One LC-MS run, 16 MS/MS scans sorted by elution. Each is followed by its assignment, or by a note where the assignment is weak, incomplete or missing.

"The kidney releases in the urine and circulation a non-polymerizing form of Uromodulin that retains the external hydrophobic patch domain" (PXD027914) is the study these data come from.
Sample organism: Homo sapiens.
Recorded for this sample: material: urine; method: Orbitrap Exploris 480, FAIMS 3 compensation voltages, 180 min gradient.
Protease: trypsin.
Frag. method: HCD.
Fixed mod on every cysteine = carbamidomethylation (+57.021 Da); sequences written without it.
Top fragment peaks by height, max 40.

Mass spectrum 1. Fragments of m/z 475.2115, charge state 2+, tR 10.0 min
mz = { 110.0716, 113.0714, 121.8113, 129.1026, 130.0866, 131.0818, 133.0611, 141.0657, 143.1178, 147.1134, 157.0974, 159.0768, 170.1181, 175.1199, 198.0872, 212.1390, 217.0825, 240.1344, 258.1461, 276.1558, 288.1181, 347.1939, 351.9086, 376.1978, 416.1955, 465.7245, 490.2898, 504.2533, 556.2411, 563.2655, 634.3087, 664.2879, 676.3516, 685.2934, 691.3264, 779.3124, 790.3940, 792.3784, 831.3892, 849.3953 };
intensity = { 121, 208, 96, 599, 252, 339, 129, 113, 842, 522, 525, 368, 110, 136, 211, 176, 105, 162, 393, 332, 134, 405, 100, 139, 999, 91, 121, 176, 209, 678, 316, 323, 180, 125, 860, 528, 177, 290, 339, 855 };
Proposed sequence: GIDCQGGSR 90%
Labelled peaks: 143.1178 a2+, 175.1199 y1+, 258.1461 a3+, 376.1978 y4+, 504.2533 y5+, 664.2879 y6+, 779.3124 y7+

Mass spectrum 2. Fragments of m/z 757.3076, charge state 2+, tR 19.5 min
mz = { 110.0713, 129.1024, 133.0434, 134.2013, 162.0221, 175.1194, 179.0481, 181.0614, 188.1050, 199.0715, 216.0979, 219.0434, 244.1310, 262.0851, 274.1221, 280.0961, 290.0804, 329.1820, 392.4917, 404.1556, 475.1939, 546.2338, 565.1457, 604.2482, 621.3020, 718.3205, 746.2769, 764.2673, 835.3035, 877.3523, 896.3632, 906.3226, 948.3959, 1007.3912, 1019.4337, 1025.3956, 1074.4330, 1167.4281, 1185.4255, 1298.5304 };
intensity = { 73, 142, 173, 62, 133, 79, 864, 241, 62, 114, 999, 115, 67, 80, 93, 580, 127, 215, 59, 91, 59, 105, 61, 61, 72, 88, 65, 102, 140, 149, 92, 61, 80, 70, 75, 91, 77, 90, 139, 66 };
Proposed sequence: SQLCECDKAAATC 99%
Labelled peaks: 133.0434 C(cam) immonium, 179.0481 y1+, 188.1050 a2+, 199.0715 b2-NH3+, 216.0979 b2+, 244.1310 internal-DK, 262.0851 y2-H2O+, 274.1221 internal-LC, 280.0961 y2+, 290.0804 internal-CE, 329.1820 b3+, 404.1556 y4-H2O+, 475.1939 y5-H2O+, 621.3020 y6+, 718.3205 y7-H2O+, 896.3632 y8+, 1007.3912 y9-H2O+, 1025.3956 y9+, 1074.4330 b9-H2O+, 1167.4281 y10-H2O+, 1185.4255 y10+, 1298.5304 y11+

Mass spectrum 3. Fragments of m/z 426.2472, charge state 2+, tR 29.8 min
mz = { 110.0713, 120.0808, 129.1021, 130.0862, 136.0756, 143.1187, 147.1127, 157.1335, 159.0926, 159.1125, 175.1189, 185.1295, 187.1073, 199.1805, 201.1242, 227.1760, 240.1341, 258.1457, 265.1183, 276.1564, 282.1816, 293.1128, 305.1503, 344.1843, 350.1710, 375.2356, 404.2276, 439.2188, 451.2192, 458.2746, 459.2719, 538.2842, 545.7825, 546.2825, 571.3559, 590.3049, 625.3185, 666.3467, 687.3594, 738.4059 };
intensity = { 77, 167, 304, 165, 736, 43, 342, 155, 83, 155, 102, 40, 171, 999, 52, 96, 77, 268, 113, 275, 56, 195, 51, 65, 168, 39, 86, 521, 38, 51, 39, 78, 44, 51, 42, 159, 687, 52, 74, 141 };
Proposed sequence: LISVYEK 99%
Labelled peaks: 129.1021 y1-H2O+, 130.0862 y1-NH3+, 136.0756 Y immonium, 147.1127 y1+, 159.1125 internal-SV-CO, 187.1073 internal-SV, 199.1805 a2+, 201.1242 internal-IS, 227.1760 b2+, 258.1457 y2-H2O+, 265.1183 internal-YE-CO, 276.1564 y2+, 293.1128 internal-YE, 350.1710 internal-SVY, 439.2188 y3+, 538.2842 y4+, 625.3185 y5+, 687.3594 b6-H2O+, 738.4059 y6+

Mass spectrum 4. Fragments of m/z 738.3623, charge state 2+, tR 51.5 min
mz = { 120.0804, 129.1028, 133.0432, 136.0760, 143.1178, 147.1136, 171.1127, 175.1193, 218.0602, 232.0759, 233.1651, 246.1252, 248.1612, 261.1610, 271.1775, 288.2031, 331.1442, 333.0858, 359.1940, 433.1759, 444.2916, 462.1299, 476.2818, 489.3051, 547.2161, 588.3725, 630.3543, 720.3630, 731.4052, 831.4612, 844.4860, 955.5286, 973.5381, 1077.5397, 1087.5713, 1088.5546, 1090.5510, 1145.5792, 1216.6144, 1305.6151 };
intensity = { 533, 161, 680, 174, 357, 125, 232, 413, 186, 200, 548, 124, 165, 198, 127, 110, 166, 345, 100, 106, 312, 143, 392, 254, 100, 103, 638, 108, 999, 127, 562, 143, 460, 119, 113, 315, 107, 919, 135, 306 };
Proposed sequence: VACGDELTGEGVIR 99%
Labelled peaks: 133.0432 C(cam) immonium, 143.1178 a2+, 171.1127 b2+, 175.1193 y1+, 218.0602 internal-CG, 232.0759 internal-AC, 271.1775 y2-NH3+, 288.2031 y2+, 331.1442 b3+, 333.0858 internal-CGD, 444.2916 y4+, 462.1299 internal-CGDE, 630.3543 y6+, 731.4052 y7+, 844.4860 y8+, 955.5286 y9-H2O+, 973.5381 y9+, 1088.5546 y10+, 1145.5792 y11+, 1305.6151 y12+

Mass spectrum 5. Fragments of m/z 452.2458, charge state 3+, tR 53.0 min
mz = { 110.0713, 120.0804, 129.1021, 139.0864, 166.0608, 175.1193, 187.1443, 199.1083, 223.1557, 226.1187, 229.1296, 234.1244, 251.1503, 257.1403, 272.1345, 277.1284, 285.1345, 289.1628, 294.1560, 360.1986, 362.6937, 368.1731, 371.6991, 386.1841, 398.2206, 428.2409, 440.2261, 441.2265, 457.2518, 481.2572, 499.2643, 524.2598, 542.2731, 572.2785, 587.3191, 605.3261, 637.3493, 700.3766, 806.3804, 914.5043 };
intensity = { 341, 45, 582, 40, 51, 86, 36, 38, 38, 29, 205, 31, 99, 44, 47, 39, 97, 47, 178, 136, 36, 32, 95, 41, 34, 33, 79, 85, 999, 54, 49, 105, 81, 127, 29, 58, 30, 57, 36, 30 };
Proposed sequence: [+43.0058]-LHFTIKDPANR 90%
Labelled peaks: 110.0713 H immonium, 120.0804 F immonium, 129.1021 a1+, 175.1193 y1+, 229.1296 y4++, 257.1403 internal-HF-CO, 272.1345 y2-NH3+, 285.1345 internal-HF, 289.1628 y2+, 294.1560 b2+, 360.1986 y3+, 368.1731 internal-HFT-H2O, 386.1841 internal-HFT, 440.2261 y4-NH3+, 441.2265 b3+, 457.2518 y4+, 499.2643 internal-HFTI, 524.2598 b4-H2O+, 542.2731 b4+, 572.2785 y5+, 637.3493 b5-H2O+, 700.3766 y6+, 914.5043 y8+

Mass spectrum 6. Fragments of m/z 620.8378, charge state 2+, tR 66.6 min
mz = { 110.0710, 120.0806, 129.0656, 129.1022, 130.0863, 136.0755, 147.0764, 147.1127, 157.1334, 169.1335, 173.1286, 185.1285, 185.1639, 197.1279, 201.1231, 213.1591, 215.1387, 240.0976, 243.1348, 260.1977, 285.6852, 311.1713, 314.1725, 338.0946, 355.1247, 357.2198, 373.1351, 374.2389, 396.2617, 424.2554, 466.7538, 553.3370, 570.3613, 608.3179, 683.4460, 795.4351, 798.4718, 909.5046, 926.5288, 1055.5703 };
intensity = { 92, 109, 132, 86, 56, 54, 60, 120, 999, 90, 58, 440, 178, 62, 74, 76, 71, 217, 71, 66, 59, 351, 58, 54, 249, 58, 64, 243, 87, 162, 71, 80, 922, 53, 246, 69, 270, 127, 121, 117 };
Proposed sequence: none found

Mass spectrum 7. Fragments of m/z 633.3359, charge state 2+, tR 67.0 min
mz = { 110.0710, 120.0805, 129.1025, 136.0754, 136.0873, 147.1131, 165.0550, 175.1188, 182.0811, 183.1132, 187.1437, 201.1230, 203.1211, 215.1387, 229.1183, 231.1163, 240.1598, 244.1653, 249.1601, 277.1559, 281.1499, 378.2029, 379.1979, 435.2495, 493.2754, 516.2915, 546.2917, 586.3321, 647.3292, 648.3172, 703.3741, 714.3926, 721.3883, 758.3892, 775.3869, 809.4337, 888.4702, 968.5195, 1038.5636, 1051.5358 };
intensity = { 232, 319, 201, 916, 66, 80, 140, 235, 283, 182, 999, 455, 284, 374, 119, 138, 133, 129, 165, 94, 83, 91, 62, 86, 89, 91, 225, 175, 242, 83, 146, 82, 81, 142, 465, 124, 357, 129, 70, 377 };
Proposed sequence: TLYLQMNNLR 99%
Labelled peaks: 136.0754 Y immonium, 175.1188 y1+, 187.1437 a2+, 215.1387 b2+, 249.1601 internal-LY-CO, 277.1559 internal-LY, 378.2029 b3+, 516.2915 y4+, 647.3292 y5+, 775.3869 y6+, 888.4702 y7+, 1051.5358 y8+

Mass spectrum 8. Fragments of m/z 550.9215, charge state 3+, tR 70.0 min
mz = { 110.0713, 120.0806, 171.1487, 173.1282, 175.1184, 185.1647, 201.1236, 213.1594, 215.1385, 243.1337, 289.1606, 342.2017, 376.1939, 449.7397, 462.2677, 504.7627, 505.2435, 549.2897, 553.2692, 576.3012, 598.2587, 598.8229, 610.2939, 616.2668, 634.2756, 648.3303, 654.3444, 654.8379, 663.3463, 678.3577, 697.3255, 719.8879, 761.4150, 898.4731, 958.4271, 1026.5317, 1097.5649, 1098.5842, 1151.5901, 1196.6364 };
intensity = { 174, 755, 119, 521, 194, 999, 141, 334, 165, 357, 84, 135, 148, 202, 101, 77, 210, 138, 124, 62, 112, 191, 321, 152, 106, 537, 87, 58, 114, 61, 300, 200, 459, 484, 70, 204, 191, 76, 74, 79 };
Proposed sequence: SLGGGFSSGGFSGGSFSR 90%
Labelled peaks: 120.0806 F immonium, 173.1282 a2+, 175.1184 y1+, 201.1236 b2+, 553.2692 y5+, 610.2939 y6+, 697.3255 y7+, 958.4271 y10+

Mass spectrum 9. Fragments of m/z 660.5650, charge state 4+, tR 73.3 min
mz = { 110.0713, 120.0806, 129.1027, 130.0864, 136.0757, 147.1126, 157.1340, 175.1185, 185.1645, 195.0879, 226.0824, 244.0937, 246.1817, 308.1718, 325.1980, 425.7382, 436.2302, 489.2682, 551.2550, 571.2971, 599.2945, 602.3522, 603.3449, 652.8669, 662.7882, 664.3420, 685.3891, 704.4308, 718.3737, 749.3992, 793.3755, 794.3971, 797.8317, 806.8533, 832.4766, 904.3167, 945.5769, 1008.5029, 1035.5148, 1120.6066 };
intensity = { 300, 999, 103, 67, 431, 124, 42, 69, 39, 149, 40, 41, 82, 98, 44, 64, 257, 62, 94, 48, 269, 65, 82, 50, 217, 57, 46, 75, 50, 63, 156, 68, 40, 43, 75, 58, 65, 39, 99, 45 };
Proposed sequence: HGIQYFNN[+0.9840]NTQHSSLFM[+15.9949]LNEVK via the M+1 peak 30%; HGIQYFNNN[+0.9840]TQHSSLFM[+15.9949]LNEVK via the M+1 peak 25%; HGIQYFN[+0.9840]NNTQHSSLFM[+15.9949]LNEVK via the M+1 peak 25%; HGIQYFNNNTQ[+0.9840]HSSLFM[+15.9949]LNEVK via the M+1 peak 5%
Labelled peaks for the first candidate: 110.0713 H immonium, 120.0806 F immonium, 129.1027 y1-H2O+, 130.0864 y1-NH3+, 136.0757 Y immonium, 147.1126 y1+, 195.0879 b2+, 226.0824 internal-NE-H2O, 244.0937 internal-NE, 246.1817 y2+, 308.1718 b3+, 436.2302 b4+, 489.2682 y4+, 571.2971 a5+, 599.2945 b5+, 602.3522 y5+, 685.3891 y6-CH4SO+

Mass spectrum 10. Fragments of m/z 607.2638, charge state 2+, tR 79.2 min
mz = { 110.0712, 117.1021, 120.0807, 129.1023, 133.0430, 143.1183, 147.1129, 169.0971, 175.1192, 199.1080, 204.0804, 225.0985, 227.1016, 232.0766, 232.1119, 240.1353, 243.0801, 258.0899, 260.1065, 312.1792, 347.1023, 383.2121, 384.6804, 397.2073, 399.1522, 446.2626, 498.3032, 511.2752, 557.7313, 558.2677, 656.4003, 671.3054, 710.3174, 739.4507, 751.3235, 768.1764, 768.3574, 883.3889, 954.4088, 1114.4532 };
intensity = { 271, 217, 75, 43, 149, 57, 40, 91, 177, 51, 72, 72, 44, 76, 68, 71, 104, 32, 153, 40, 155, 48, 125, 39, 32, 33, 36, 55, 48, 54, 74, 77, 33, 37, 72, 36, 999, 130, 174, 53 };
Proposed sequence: VCADPCQAHR 99%
Labelled peaks: 110.0712 H immonium, 133.0430 C(cam) immonium, 175.1192 y1+, 204.0804 internal-CA-CO, 232.0766 internal-CA, 232.1119 a2+, 258.0899 internal-PC, 260.1065 b2+, 312.1792 y2+, 347.1023 internal-CAD, 383.2121 y3+, 384.6804 y6++, 511.2752 y4+, 557.7313 y9++, 671.3054 y5+, 751.3235 y6-NH3+, 768.3574 y6+, 883.3889 y7+, 1114.4532 y9+

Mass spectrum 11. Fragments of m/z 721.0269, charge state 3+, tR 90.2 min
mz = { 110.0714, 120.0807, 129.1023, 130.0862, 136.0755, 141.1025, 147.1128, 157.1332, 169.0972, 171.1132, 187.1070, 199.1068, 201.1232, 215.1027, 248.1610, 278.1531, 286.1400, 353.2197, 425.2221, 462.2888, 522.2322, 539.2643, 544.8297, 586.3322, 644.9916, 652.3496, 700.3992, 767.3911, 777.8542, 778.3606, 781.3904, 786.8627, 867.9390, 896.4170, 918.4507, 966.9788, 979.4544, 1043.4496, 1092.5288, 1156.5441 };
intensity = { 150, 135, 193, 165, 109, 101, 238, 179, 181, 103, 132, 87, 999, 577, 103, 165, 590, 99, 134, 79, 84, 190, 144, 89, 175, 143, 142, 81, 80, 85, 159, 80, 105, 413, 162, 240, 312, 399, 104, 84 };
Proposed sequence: DIPTNSPELEETLTHTITK + a sodium ion in place of a proton (+21.982 Da) (site open) 40%
Labelled peaks: 110.0714 H immonium, 129.1023 y1-H2O+, 130.0862 y1-NH3+, 147.1128 y1+, 201.1232 a2+, 248.1610 y2+, 462.2888 y4+, 644.9916 y17+++, 700.3992 y6+, 767.3911 y13++, 867.9390 y15++, 918.4507 y16++, 966.9788 y17++

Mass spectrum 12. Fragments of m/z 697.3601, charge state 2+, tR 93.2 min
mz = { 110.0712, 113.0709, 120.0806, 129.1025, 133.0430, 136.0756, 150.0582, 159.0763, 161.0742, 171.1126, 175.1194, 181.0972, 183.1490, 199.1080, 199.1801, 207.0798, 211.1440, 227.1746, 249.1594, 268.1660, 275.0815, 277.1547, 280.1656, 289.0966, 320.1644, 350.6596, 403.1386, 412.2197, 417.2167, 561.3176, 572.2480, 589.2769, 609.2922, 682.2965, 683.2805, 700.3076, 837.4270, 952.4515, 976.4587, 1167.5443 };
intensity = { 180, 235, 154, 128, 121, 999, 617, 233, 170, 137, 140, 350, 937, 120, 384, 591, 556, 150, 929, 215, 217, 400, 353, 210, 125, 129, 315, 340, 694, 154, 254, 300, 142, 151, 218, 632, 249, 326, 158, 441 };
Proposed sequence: LLSQDFELLCR 85%
Labelled peaks: 120.0806 F immonium, 133.0430 C(cam) immonium, 175.1194 y1+, 199.1801 a2+, 227.1746 b2+, 561.3176 y4+, 837.4270 y6+, 952.4515 y7+, 1167.5443 y9+

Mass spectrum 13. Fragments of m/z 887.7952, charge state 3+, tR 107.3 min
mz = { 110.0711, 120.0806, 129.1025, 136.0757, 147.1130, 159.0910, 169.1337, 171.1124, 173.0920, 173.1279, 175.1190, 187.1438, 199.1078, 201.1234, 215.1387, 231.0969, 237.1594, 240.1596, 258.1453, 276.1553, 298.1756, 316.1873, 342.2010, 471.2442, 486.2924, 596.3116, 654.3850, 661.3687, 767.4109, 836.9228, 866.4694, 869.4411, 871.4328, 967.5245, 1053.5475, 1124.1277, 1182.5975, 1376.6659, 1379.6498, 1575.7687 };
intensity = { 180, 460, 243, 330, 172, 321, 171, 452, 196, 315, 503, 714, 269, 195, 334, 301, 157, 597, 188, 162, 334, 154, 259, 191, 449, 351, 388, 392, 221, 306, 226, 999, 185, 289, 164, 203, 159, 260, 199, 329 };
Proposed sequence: SLSGPREHIVDLEM[+15.9949]LTVSSIGTFR via the M+1 peak 85%
Labelled peaks: 110.0711 H immonium, 120.0806 F immonium, 173.1279 a2+, 175.1190 y1+, 201.1234 b2+, 258.1453 internal-LSG, 596.3116 b11++, 767.4109 y7+, 866.4694 y8+, 967.5245 y9+

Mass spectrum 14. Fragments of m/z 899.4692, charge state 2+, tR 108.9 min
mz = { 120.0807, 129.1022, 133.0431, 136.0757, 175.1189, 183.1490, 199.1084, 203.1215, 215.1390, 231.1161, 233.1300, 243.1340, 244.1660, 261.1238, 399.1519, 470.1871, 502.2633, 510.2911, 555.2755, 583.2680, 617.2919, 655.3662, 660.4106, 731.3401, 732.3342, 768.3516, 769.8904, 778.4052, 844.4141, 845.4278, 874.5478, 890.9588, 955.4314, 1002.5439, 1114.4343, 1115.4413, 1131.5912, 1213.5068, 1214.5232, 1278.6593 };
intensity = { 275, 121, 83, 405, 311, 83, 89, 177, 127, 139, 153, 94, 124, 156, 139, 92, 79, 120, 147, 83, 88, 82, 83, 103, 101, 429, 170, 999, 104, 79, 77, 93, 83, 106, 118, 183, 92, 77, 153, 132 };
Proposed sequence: LEPYFESFINNLRR 60%
Labelled peaks: 120.0807 F immonium, 136.0757 Y immonium, 175.1189 y1+, 215.1390 a2+, 233.1300 internal-PY-CO, 243.1340 b2+, 261.1238 internal-PY, 510.2911 y8++, 655.3662 y5-NH3+, 769.8904 y12-NH3++, 778.4052 y12++, 890.9588 parent-NH3++, 1002.5439 y8-NH3+, 1131.5912 y9-NH3+, 1278.6593 y10-NH3+

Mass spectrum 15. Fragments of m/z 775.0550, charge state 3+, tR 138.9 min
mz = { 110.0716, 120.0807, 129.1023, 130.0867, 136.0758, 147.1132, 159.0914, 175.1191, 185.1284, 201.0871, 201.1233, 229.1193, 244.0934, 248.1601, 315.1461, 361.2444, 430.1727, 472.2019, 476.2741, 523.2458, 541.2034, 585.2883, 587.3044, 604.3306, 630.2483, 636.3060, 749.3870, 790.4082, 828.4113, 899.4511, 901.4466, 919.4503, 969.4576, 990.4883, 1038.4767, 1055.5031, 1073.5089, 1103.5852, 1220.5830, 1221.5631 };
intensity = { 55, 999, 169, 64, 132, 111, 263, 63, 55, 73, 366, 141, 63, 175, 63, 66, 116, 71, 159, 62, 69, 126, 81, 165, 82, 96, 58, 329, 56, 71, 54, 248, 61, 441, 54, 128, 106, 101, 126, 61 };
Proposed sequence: DIENLKDASSFLAEWQN[+0.9840]ITK 98%
Labelled peaks: 120.0807 F immonium, 129.1023 y1-H2O+, 130.0867 y1-NH3+, 147.1132 y1+, 159.0914 W immonium, 185.1284 internal-LA, 201.0871 internal-AE, 201.1233 a2+, 229.1193 b2+, 244.0934 internal-EN, 248.1601 y2+, 315.1461 internal-WQ, 361.2444 y3+, 430.1727 internal-WQN[+0.9840], 472.2019 b4+, 476.2741 y4+, 585.2883 b5+, 587.3044 y5-NH3+, 604.3306 y5+, 790.4082 y6+, 828.4113 b7+, 899.4511 b8+, 901.4466 y7-H2O+, 919.4503 y7+, 969.4576 b9-NH3+, 990.4883 y8+, 1055.5031 b10-H2O+, 1073.5089 b10+, 1103.5852 y9+, 1220.5830 b11+

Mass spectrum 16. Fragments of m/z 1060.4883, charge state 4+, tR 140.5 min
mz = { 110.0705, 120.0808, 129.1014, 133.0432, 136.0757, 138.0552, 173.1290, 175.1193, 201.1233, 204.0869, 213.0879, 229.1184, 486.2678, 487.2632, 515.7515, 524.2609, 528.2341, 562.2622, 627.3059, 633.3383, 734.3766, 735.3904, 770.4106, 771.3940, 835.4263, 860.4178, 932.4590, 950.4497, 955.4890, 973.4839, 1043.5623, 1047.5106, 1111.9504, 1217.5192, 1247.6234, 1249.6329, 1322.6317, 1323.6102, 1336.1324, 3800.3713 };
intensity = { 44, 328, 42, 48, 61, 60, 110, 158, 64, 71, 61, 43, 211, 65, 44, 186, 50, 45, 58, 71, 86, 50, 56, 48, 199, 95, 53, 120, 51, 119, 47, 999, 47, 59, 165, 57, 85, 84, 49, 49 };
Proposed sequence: SLGSGGSVSQLFSN[+0.9840]FTGSVDDRGTCQCSVSLPDTTFPVDR 65%; SLGSGGSVSQLFSNFTGSVDDRGTCQCSVSLPDTTFPVDR via the M+1 peak 20%; SLGSGGSVSQLFSNFTGSVDDRGTCQ[+0.9840]CSVSLPDTTFPVDR 5%
Labelled peaks for the first candidate: 120.0808 F immonium, 133.0432 C(cam) immonium, 173.1290 a2+, 175.1193 y1+, 201.1233 b2+, 213.0879 internal-PD, 486.2678 y4+, 515.7515 y9-NH3++, 524.2609 y9++, 528.2341 b7-H2O+, 627.3059 b8-H2O+, 633.3383 y5+, 734.3766 y6+, 835.4263 y7+, 860.4178 b10+, 932.4590 y8-H2O+, 950.4497 y8+, 955.4890 b11-H2O+, 973.4839 b11+, 1047.5106 y9+, 1247.6234 y11+, 1322.6317 b14+, 1323.6102 b26++